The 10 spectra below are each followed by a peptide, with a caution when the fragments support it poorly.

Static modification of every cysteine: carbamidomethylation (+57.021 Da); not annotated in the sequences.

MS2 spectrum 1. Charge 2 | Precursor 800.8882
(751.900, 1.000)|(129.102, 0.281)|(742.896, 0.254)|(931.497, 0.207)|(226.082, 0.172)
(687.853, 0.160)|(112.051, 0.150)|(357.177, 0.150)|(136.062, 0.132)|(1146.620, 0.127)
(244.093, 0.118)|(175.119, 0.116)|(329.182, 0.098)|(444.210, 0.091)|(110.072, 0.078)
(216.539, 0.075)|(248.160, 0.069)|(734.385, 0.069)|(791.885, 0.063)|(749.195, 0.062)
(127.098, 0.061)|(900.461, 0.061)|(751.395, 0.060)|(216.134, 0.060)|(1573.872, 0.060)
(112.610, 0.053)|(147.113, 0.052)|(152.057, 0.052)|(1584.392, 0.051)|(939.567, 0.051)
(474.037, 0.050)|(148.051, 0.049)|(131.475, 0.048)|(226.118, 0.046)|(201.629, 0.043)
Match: no confident match

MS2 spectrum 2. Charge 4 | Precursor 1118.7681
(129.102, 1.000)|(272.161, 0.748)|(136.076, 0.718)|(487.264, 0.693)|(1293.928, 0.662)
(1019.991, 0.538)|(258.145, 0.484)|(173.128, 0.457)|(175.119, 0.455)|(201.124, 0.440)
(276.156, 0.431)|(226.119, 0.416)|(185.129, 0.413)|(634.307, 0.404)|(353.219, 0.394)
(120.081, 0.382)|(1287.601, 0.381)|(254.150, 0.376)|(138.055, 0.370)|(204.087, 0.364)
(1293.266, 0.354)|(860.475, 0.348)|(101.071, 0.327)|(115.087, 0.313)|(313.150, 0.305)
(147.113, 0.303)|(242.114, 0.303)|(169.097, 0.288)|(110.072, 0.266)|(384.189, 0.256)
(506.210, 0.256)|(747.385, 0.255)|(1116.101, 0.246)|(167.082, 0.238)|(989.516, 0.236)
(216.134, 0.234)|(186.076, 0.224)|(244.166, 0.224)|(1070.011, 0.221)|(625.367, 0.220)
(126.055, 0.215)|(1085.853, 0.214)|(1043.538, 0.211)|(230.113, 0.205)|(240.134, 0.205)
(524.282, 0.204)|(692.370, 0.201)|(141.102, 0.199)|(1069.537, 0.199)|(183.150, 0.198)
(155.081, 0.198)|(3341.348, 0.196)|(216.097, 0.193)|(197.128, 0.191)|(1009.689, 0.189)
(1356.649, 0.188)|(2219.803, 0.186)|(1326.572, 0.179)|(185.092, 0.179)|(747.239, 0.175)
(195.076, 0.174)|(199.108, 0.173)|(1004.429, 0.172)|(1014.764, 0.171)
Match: unidentified

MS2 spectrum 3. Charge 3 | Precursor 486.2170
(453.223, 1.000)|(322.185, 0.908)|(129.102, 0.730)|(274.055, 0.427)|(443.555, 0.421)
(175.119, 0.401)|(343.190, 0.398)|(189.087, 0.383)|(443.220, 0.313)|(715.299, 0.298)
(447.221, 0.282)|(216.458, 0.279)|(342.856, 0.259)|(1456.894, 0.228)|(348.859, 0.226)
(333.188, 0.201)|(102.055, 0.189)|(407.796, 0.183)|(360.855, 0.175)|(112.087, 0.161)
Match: unidentified

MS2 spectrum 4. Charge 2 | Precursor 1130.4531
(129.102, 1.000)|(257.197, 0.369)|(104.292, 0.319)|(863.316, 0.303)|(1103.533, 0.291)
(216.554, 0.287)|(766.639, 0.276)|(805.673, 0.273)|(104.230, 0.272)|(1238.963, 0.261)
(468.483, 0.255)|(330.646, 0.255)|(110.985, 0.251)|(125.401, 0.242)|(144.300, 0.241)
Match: no confident match

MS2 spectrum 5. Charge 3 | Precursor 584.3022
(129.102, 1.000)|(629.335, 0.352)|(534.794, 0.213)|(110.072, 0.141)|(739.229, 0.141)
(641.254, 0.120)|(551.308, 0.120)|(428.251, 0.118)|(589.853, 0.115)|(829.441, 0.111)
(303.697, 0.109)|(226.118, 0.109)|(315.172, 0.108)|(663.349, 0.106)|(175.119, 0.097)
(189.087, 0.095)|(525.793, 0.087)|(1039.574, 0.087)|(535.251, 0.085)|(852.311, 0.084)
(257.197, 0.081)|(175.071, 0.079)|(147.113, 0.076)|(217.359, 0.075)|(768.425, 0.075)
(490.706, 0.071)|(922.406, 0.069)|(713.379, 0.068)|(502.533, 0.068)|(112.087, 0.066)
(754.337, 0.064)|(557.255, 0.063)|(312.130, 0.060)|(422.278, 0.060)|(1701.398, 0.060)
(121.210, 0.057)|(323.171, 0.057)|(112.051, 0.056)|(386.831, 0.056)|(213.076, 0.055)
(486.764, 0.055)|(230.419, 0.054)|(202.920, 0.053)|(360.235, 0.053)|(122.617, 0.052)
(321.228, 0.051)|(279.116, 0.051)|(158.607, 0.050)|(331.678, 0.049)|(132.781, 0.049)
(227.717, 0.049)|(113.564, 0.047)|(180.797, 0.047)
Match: unassigned

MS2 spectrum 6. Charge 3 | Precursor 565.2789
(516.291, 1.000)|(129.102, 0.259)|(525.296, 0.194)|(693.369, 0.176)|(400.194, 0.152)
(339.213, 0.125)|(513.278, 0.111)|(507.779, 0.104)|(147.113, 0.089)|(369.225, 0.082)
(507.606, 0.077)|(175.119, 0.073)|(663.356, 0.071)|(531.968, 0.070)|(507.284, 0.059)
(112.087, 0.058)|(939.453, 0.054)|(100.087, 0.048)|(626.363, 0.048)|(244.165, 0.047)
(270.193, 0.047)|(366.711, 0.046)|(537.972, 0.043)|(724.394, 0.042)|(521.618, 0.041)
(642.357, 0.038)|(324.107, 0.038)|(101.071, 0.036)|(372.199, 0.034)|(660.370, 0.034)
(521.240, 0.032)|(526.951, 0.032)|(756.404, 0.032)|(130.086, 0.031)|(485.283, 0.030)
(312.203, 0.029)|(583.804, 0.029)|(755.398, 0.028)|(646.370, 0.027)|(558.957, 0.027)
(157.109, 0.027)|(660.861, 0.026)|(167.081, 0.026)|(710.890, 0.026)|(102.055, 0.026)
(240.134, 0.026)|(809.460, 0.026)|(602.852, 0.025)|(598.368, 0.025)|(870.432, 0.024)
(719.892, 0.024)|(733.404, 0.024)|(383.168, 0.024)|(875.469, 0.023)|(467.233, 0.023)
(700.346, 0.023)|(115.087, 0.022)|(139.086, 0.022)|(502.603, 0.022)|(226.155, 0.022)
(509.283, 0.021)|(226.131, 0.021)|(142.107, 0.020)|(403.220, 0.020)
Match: not identified

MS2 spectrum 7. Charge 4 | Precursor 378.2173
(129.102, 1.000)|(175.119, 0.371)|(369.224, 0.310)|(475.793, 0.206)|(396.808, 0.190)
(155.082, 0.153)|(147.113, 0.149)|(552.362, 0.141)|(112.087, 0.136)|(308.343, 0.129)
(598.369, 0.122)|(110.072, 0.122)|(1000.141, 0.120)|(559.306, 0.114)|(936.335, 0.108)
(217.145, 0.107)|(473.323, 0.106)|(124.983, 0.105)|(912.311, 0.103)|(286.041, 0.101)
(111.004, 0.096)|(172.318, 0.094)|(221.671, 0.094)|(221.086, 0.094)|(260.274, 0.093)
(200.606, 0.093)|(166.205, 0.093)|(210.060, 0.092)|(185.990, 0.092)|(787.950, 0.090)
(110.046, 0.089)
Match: no reliable match

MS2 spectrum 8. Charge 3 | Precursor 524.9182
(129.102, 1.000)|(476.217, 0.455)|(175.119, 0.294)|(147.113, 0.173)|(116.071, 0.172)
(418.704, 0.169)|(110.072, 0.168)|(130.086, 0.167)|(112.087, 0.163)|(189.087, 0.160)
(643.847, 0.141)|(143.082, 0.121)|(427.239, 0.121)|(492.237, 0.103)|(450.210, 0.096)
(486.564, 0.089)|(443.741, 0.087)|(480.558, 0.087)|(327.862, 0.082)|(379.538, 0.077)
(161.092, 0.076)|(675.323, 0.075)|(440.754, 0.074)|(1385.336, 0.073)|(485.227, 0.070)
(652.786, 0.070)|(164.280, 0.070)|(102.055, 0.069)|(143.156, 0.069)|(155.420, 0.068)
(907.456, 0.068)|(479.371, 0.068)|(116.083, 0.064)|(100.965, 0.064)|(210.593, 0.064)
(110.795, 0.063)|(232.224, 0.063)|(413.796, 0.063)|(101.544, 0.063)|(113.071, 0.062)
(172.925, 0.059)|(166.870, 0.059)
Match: no reliable match

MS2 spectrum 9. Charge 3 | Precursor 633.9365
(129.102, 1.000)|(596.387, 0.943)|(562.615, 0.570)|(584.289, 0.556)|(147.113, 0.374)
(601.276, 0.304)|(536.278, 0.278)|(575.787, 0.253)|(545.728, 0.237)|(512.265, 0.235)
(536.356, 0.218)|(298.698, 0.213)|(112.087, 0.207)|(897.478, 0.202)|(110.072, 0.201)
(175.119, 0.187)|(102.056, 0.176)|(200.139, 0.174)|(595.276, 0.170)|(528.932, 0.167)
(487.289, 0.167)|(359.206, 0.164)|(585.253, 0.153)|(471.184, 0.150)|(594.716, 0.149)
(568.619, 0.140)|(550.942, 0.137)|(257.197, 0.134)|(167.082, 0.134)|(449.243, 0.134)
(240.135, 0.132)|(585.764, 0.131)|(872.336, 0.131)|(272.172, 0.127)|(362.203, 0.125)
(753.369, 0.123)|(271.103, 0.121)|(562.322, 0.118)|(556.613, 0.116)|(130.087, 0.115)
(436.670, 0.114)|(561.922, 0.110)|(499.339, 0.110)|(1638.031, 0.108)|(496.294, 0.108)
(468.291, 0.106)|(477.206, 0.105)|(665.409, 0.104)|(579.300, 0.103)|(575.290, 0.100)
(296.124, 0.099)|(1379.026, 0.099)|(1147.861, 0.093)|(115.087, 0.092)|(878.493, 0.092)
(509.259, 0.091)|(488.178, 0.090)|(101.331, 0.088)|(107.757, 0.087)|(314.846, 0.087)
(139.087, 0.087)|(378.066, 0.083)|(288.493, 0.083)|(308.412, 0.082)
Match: no peptide assigned

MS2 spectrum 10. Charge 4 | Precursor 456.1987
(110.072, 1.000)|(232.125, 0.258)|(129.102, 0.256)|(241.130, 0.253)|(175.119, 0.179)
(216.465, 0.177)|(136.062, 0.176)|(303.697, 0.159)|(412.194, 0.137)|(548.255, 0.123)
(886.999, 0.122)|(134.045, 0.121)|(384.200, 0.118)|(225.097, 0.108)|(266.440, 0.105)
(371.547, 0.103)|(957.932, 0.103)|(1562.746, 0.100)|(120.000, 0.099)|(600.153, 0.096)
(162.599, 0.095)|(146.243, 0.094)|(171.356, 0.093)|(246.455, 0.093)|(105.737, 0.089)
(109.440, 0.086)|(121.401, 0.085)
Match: unidentified

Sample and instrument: This one is from Homo sapiens. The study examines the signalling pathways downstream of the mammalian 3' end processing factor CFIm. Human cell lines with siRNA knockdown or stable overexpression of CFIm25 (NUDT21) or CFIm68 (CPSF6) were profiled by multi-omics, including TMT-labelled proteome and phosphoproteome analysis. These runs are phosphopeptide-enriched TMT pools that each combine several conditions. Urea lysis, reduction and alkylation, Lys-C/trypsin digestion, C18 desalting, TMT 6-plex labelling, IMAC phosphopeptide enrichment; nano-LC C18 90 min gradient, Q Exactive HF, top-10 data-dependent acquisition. For these measurements the instrument was Q Exactive HF.